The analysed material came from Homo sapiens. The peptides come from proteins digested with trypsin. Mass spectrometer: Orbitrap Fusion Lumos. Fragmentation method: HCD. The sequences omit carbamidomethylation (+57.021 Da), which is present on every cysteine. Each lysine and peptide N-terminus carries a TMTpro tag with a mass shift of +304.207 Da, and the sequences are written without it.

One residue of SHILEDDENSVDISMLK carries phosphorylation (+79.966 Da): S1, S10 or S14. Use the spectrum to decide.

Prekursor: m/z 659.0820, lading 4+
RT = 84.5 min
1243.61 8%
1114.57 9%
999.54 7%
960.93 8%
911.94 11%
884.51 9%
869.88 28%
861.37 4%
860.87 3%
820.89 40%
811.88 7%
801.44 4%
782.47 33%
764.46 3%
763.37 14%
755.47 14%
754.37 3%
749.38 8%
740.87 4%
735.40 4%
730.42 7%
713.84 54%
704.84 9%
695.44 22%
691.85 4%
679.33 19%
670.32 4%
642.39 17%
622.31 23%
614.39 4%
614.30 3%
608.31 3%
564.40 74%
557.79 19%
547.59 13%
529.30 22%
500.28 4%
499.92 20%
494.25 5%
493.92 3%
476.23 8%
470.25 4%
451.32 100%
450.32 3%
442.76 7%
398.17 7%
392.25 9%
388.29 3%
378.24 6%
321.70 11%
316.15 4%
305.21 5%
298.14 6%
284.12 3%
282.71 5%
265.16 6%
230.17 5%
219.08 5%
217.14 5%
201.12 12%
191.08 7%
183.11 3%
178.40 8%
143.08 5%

S10 carries the modification: SHILEDDENS(ph)VDISMLK. Ion evidence (y4 at 782.47 and b12++ at 869.88) fits S10, not S14. It is S10, and not S1, that fits b2 at 529.30, b7++ at 557.79 and b8++ at 622.31.

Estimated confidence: almost certain
Labelled peaks:
y1: 451.32
y2: 564.40
b10-H3PO4++: 713.84
b12-H3PO4++: 820.89
y4: 782.47
b12++: 869.88
b8++: 622.31
y3: 695.44
b2: 529.30
b7++: 557.79
b9++: 679.33
b3: 642.39
b4: 755.47
b11-H3PO4++: 763.37
int IS: 201.12
b3++: 321.70
b5: 884.51
b1: 392.25
b7: 1114.57
b8: 1243.61
b14-H2O++: 960.93
b6: 999.54
int SM-CO: 191.08
b5++: 442.76
b2++: 265.16
int DIS-H2O: 298.14
b4++: 378.24
int SM: 219.08
y2++: 282.71
whole tag: 305.21
int DIS: 316.15
b9-H2O++: 670.32
b6++: 500.28
a3: 614.39
b12-NH3++: 861.37
b12-H2O++: 860.87
y4-H2O: 764.46
int IS-H2O: 183.11